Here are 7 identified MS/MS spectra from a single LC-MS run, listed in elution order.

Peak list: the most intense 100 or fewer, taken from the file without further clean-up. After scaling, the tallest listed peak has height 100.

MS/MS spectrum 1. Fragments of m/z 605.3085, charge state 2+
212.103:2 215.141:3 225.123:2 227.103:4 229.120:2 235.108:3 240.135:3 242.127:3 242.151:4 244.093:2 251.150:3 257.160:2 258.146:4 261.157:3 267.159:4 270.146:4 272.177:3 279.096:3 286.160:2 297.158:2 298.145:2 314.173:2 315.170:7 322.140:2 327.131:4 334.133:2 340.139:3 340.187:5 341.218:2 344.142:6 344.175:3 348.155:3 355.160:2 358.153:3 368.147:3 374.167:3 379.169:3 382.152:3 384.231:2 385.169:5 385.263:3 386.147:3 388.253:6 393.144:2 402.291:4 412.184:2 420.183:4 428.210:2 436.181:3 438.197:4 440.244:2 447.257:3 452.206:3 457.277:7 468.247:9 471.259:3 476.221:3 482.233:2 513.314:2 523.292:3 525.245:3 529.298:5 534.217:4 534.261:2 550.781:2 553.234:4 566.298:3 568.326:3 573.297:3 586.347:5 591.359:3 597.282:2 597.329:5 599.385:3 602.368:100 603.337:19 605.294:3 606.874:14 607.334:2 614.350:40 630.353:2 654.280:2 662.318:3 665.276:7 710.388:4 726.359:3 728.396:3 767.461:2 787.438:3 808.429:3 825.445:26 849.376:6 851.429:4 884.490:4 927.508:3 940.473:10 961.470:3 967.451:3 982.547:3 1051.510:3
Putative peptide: [Acetyl]-VQDPNPELQK
Match probability: 0.90
Formula: C52H84N14O19
Bonds covered: 5 of 9
Precursor neutral mass: 1208.602 Da
Order not fixed by the main ion series: V1-Q2, P6-E7, L8-K10
Ion assignments: 242.151 [a2]; 257.160 [y2-H2O]; 258.146 [y2-NH3]; 270.146 [b2]; 327.131 [internal DPN]; 340.187 [internal PEL]; 368.147 [b3-NH3]; 385.169 [b3]; 388.253 [y3]; 438.197 [internal PNPE]; 468.247 [internal PELQ]; 482.233 [b4]; 597.329 [y5-NH3]; 614.350 [y5]; 710.388 [y6-H2O]; 728.396 [y6]; 808.429 [y7-NH3]; 825.445 [y7]; 940.473 [y8]; 1051.510 [y9-NH3]

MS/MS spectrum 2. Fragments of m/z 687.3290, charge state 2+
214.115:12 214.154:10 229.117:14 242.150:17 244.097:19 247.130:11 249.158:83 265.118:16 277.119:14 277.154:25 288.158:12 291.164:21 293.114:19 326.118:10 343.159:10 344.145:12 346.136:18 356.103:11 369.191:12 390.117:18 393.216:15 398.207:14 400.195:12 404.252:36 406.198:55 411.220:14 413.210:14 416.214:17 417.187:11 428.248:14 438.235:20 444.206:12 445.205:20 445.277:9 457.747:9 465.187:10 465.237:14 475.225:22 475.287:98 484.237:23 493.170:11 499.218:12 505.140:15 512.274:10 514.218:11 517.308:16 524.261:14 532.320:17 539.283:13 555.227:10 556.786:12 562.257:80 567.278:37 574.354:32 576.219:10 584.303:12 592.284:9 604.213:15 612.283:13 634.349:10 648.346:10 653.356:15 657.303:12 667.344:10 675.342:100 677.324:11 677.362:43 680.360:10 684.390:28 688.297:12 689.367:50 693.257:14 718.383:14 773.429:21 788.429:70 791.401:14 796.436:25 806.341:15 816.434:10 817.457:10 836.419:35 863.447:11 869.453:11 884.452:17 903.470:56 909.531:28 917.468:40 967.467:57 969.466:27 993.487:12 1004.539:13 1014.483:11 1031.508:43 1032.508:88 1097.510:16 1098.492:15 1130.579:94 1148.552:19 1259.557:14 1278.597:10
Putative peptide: IYEMM[Oxidation]DVALSGK selected as M+1
Match probability: 0.98
Formula: C59H97N13O20S2
Bonds covered: 8 of 11
Precursor neutral mass: 1372.643 Da (M+1 peak)
Order not fixed by the main ion series: M5-D6, S10-K12
Ion assignments: 249.158 [a2]; 277.154 [b2]; 291.164 [y3]; 404.252 [y4]; 406.198 [b3]; 475.225 [y9-H2O 2+]; 475.287 [y5]; 484.237 [y9 2+]; 574.354 [y6]; 836.419 [y8]; 967.467 [y9]; 1032.508 [y10-CH4SO]; 1259.557 [y11]

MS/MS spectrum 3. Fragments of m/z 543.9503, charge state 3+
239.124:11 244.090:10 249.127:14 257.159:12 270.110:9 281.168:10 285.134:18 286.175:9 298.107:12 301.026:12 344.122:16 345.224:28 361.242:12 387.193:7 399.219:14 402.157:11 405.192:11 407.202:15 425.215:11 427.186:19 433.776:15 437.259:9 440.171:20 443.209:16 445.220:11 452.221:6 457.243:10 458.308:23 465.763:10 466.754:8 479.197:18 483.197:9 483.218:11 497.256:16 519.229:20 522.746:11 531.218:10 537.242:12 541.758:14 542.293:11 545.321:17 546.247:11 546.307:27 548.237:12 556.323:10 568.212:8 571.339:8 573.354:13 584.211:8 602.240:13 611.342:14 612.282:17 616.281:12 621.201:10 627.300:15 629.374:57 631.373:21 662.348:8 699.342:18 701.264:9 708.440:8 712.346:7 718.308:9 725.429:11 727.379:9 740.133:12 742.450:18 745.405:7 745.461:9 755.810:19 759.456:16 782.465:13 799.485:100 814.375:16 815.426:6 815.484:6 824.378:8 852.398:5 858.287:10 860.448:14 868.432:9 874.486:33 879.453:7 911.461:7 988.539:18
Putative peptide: AAVSGAADGMGLGNILGR
Match probability: 0.90
Formula: C67H116N22O23S
Bonds covered: 7 of 17
Precursor neutral mass: 1628.829 Da
Order not fixed by the main ion series: A1-A6, A7-G9, G13-N14, L16-R18
Ion assignments: 345.224 [y3]; 457.243 [b6]; 458.308 [y4]; 465.763 [y9 2+]; 629.374 [y6]; 725.429 [y7-NH3]; 742.450 [y7]; 799.485 [y8]; 815.426 [precursor 2+]

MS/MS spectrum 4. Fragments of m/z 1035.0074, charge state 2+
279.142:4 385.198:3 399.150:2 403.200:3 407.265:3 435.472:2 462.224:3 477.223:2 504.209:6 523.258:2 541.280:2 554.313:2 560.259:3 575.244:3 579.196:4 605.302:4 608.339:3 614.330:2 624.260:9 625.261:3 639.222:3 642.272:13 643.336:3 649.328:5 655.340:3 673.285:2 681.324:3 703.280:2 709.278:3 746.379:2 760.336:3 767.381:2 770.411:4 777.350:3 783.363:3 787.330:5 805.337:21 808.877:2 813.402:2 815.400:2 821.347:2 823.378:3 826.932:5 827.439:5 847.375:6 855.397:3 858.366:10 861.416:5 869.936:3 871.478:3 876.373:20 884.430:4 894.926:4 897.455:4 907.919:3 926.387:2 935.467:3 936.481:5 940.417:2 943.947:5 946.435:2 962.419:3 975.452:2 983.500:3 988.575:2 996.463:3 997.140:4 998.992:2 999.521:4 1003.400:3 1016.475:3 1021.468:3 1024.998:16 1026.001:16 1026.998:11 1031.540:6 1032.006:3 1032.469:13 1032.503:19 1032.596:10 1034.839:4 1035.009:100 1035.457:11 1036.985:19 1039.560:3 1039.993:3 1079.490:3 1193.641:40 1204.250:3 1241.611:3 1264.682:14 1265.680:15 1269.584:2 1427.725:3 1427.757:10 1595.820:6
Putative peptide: EATN[Deamidated]GPAYAPIVAYESSSLK
Match probability: 0.85
Formula: C92H141N21O33
Bonds covered: 8 of 19
Precursor neutral mass: 2068.000 Da
Order not fixed by the main ion series: E1-N4, P6-A7, P10-I11, Y14-K20
Ion assignments: 399.150 [b4-H2O]; 403.200 [internal PAYA]; 624.260 [b7-H2O]; 625.261 [b7-H2O M+1]; 642.272 [b7]; 787.330 [b8-H2O]; 805.337 [b8]; 813.402 [y7]; 826.932 [y16 2+]; 827.439 [y16 2+ M+1]; 858.366 [b9-H2O]; 876.373 [b9]; 884.430 [y8]; 983.500 [y9]; 1035.009 [precursor 2+]; 1193.641 [y11]; 1264.682 [y12]; 1265.680 [y12 M+1]; 1427.757 [y13]; 1595.820 [y15]

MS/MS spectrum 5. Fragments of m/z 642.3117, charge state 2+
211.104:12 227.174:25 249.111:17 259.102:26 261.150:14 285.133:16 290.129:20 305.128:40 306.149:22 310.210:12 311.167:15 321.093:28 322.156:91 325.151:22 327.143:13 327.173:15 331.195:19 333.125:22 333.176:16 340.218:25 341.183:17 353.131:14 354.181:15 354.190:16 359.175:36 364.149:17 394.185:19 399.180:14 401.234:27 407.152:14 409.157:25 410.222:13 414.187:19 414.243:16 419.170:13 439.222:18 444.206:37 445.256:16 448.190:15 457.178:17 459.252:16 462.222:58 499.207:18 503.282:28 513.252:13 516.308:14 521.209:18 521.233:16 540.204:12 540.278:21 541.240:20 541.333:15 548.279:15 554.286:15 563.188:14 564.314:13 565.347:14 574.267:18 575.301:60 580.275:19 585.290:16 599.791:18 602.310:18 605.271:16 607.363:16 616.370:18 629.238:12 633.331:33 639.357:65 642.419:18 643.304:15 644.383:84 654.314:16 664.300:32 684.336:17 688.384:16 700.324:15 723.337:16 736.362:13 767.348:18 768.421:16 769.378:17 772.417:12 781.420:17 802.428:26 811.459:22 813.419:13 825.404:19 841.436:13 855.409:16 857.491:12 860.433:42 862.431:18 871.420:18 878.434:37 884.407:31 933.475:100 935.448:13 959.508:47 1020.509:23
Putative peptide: WYMNILEADK selected as M+1
Match probability: 0.99
Formula: C59H87N13O17S
Bonds covered: 6 of 9
Precursor neutral mass: 1282.609 Da (M+1 peak)
Order not fixed by the main ion series: W1-Y2, A8-K10
Ion assignments: 322.156 [a2]; 333.176 [y3]; 444.206 [y4-H2O]; 462.222 [y4]; 575.301 [y5]; 688.384 [y6]; 802.428 [y7]; 933.475 [y8]

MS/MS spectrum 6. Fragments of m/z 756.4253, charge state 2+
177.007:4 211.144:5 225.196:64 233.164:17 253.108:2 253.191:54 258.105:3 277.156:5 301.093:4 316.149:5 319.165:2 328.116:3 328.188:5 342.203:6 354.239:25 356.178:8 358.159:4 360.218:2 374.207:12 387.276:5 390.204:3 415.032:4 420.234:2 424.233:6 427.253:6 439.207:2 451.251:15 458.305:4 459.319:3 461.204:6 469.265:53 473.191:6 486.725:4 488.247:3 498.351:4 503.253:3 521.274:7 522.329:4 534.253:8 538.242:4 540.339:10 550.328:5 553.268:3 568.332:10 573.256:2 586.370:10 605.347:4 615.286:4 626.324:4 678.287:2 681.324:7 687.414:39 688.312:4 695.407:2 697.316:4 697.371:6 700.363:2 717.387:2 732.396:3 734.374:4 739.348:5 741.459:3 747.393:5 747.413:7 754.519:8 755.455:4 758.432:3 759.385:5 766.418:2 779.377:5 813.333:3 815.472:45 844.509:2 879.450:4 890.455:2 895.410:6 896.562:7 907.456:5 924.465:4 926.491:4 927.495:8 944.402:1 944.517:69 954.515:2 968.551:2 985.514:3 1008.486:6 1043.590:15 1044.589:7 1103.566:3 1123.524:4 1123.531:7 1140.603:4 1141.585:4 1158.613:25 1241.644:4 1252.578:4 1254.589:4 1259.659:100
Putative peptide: [Delta:H(2)C(2)]-ILTDVEQTQALVR
Match probability: 0.85
Bonds covered: 9 of 12
Precursor neutral mass: 1510.836 Da
Order not fixed by the main ion series: I1-L2, L11-R13
Ion assignments: 225.196 [a2]; 253.191 [b2]; 316.149 [internal TDV]; 354.239 [b3]; 387.276 [y3]; 451.251 [b4-H2O]; 458.305 [y4]; 469.265 [b4]; 540.339 [a5]; 550.328 [b5-H2O]; 568.332 [b5]; 586.370 [y5]; 687.414 [y6]; 697.371 [b6]; 747.413 [precursor-H2O 2+]; 815.472 [y7]; 926.491 [b8]; 927.495 [y8-NH3]; 944.517 [y8]; 1043.590 [y9]; 1044.589 [y9 M+1]; 1140.603 [y10-H2O]; 1141.585 [y10-NH3]; 1158.613 [y10]; 1241.644 [y11-H2O]; 1259.659 [y11]

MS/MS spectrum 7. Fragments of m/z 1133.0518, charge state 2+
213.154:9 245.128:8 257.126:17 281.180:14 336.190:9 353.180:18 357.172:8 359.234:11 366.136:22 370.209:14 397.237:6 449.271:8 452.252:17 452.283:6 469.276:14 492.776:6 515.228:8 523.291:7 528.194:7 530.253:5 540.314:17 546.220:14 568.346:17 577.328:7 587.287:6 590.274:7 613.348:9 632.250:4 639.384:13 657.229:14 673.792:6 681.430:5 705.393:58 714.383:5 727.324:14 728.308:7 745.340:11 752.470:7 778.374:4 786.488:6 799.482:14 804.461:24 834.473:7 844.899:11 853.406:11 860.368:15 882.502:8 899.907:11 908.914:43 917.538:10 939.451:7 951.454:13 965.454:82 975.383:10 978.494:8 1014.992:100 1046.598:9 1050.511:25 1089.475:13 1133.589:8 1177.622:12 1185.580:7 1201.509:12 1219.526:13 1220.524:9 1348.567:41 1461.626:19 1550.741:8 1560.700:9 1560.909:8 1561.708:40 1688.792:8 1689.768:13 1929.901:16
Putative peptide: QSEEASIDDLMELVQQIVAF
Match probability: 0.99
Formula: C98H157N23O36S
Bonds covered: 12 of 19
Protein: 26S proteasome non-ATPase regulatory subunit 2 homolog A (RPN1A, Q9SIV2)
Species: Arabidopsis thaliana
Precursor neutral mass: 2264.089 Da
Cleavage: one end was not made by the enzyme
Order not fixed by the main ion series: Q1-S6, V18-F20
Ion assignments: 336.190 [y3]; 370.209 [internal QQI]; 449.271 [y4]; 469.276 [internal LVQQ]; 528.194 [b5-NH3]; 577.328 [y5]; 632.250 [b6]; 705.393 [y6]; 727.324 [b7-H2O]; 728.308 [b7-NH3]; 745.340 [b7]; 804.461 [y7]; 860.368 [b8]; 917.538 [y8]; 975.383 [b9]; 1046.598 [y9]; 1177.622 [y10]; 1201.509 [b11-H2O]; 1219.526 [b11]; 1220.524 [b11 M+1]; 1348.567 [b12]; 1461.626 [b13]; 1560.700 [b14]; 1688.792 [b15]; 1929.901 [b17]

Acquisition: Organism of origin: Arabidopsis thaliana. Conditions of this sample: extract: IgG bead affinity purification, in-gel tryptic digest. Proteins were digested with trypsin. The spectra were recorded on maXis.